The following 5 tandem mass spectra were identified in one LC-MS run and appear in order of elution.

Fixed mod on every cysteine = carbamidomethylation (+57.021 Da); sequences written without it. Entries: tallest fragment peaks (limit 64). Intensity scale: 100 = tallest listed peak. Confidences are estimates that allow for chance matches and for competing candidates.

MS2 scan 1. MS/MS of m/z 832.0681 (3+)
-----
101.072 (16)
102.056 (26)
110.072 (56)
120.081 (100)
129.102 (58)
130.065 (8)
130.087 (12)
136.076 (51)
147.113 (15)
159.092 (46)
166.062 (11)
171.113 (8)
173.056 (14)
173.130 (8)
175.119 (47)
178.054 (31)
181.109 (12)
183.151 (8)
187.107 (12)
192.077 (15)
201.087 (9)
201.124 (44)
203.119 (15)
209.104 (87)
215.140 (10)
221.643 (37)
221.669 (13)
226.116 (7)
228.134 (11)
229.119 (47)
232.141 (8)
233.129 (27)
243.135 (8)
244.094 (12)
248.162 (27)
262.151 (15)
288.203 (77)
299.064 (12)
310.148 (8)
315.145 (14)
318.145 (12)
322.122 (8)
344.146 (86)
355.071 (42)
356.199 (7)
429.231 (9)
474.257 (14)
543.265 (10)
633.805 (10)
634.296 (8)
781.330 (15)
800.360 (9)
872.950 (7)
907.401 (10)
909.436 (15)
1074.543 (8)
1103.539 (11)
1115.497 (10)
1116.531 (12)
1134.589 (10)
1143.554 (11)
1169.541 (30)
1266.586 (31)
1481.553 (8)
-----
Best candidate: AHTCFNRLDLPPYETFEDLR, highly likely
Modified residues: only the fixed ones
Protein match: E3 ubiquitin-protein ligase NEDD4-like (NEDD4L, Q96PU5)
Protein positions: 939-958
Protein's organism: Homo sapiens
Neutral mass: 2493.182 Da
Peak identities: 175.119 (y1+); 288.203 (y2+); 909.436 (y7+); 1169.541 (y9+); 1266.586 (y10+); 633.805 (y10++); 1143.554 (y18++); 209.104 (b2+); 310.148 (b3+); 1115.497 (b9+); 181.109 (a2+); 102.056 (immonium E); 110.072 (immonium H); 120.081 (immonium F); 136.076 (immonium Y)

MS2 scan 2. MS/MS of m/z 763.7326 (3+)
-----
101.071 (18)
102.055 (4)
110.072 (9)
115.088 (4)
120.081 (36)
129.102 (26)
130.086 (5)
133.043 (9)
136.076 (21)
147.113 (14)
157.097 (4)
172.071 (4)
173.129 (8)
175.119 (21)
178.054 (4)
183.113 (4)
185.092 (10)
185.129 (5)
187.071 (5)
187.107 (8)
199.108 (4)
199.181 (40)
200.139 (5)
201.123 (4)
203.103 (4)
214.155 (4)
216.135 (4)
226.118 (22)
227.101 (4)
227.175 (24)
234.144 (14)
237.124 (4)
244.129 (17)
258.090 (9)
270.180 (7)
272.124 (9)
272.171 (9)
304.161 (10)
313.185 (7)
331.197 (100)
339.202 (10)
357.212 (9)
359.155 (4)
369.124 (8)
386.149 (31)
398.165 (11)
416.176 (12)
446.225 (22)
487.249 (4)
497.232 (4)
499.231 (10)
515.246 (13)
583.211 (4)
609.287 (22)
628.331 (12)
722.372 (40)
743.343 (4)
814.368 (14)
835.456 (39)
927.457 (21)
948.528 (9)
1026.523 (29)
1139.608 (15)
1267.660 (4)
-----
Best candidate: GDVSGVLIAGGENGNIILYDPSK selected as M+1, highly likely
Modified residues: none
Protein match: Protein transport protein Sec31A (SEC31A, O94979)
Protein positions: 83-105
Protein's organism: Homo sapiens
Neutral mass: 2288.176 Da (M+1 peak)
Peak identities: 147.113 (y1+); 234.144 (y2+); 331.197 (y3+); 446.225 (y4+); 609.287 (y5+); 722.372 (y6+); 835.456 (y7+); 272.124 (b3+); 359.155 (b4+); 416.176 (b5+); 515.246 (b6+); 628.331 (b7+); 129.102 (y1-H2O+); 130.086 (y1-NH3+); 216.135 (y2-H2O+); 313.185 (y3-H2O+); 157.097 (y3-H2O++); 398.165 (b5-H2O+); 497.232 (b6-H2O+); 244.129 (a3+); 487.249 (a6+); 172.071 (internal NG); 185.092 (internal PS); 185.129 (internal IA); 187.071 (internal GE); 187.107 (internal VS); 199.181 (internal LI-CO); 227.175 (internal LI); 270.180 (internal GVL); 357.212 (internal SGVL); 102.055 (immonium E); 136.076 (immonium Y)

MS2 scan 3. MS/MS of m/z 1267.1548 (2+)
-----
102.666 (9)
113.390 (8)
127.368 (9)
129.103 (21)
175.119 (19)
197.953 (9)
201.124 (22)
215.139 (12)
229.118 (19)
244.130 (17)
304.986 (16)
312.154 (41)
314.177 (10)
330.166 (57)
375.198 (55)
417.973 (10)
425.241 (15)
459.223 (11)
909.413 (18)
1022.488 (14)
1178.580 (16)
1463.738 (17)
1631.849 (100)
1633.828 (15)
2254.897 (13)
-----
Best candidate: DITLTNDKPATAIGVIGNFTDAER selected as M+1, highly likely
Modified residues: none
Protein match: Kinesin-1 heavy chain (KIF5B, P33176)
Protein positions: 395-418
Protein's organism: Homo sapiens
Neutral mass: 2532.295 Da (M+1 peak)
Peak identities: 175.119 (y1+); 375.198 (y3+); 909.413 (y8+); 1022.488 (y9+); 1178.580 (y11+); 1463.738 (y14+); 1631.849 (y16+); 229.118 (b2+); 330.166 (b3+); 312.154 (b3-H2O+); 425.241 (b4-H2O+); 201.124 (a2+); 215.139 (internal IT); 244.130 (internal DK); 459.223 (internal TNDK)

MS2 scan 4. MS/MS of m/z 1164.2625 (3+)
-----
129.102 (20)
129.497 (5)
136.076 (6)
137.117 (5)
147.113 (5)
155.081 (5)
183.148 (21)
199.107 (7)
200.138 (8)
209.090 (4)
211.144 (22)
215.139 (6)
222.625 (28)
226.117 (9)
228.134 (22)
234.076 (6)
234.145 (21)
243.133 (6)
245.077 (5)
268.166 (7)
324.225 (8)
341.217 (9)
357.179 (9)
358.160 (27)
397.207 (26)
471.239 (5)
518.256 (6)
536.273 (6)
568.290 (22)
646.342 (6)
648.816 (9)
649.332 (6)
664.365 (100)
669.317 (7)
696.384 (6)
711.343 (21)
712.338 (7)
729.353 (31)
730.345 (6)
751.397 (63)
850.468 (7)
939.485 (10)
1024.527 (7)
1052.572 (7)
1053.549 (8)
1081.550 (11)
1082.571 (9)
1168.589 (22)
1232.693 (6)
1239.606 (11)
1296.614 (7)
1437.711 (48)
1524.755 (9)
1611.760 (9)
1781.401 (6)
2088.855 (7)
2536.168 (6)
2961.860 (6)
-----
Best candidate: DKNNKEPIIEDILNLESSPTASGSSVSPGLYSK selected as M+1, highly likely
Modified residues: none
Protein match: Fermitin family homolog 1 (FERMT1, Q9BQL6)
Protein positions: 153-185
Protein's organism: Homo sapiens
Neutral mass: 3489.766 Da (M+1 peak)
Peak identities: 147.113 (y1+); 234.145 (y2+); 397.207 (y3+); 199.107 (y3++); 664.365 (y6+); 751.397 (y7+); 850.468 (y8+); 1024.527 (y10+); 1081.550 (y11+); 1168.589 (y12+); 1239.606 (y13+); 1437.711 (y15+); 1524.755 (y16+); 1611.760 (y17+); 729.353 (b6+); 939.485 (b8+); 1052.572 (b9+); 648.816 (b11++); 129.102 (y1-H2O+); 226.117 (b2-H2O+); 711.343 (b6-H2O+); 155.081 (internal PG); 183.148 (internal PI-CO); 200.138 (internal LN-CO); 211.144 (internal PI); 215.139 (internal IE-CO); 228.134 (internal LN); 243.133 (internal IE); 245.077 (internal ED); 268.166 (internal PGL); 324.225 (internal PII); 341.217 (internal ILN); 357.179 (internal NLE); 358.160 (internal IED); 518.256 (internal PGLYS); 136.076 (immonium Y)

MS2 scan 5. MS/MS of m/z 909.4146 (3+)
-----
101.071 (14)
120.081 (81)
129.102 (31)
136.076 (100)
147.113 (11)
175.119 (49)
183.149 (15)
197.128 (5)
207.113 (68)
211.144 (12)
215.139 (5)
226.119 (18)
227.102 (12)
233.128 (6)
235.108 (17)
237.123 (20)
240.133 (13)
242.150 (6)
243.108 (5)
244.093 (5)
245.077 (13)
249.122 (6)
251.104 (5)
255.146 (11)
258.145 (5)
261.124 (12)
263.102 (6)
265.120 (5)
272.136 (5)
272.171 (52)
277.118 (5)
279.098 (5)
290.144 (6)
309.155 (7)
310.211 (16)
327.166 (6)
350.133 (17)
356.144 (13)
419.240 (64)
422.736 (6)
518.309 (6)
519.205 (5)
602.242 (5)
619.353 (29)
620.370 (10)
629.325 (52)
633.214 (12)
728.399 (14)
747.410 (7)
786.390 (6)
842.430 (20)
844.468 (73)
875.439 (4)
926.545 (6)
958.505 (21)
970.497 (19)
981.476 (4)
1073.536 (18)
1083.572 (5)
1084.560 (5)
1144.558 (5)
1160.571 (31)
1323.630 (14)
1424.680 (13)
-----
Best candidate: SFDEN(deam)GFDYLLTYSDNPQTVFPR, almost certain
Modified residues: deamidation on N5
Protein match: StAR-related lipid transfer protein 7, mitochondrial (STARD7, Q9NQZ5)
Protein positions: 278-300
Protein's organism: Homo sapiens
Neutral mass: 2725.222 Da
Peak identities: 175.119 (y1+); 272.171 (y2+); 419.240 (y3+); 518.309 (y4+); 619.353 (y5+); 747.410 (y6+); 844.468 (y7+); 422.736 (y7++); 958.505 (y8+); 1073.536 (y9+); 1160.571 (y10+); 1323.630 (y11+); 1424.680 (y12+); 235.108 (b2+); 350.133 (b3+); 255.146 (y2-NH3+); 633.214 (b6-H2O+); 207.113 (a2+); 197.128 (internal LT-H2O); 215.139 (internal LT); 226.119 (internal PQ); 237.123 (internal TY-CO); 245.077 (internal DE); 251.104 (internal YS); 263.102 (internal FD); 265.120 (internal TY); 279.098 (internal DY); 309.155 (internal PQT-H2O); 327.166 (internal PQT); 101.071 (immonium Q); 120.081 (immonium F); 136.076 (immonium Y)

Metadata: Sampled organism(s): Homo sapiens. Cleaved with trypsin. The data were collected using HCD fragmentation.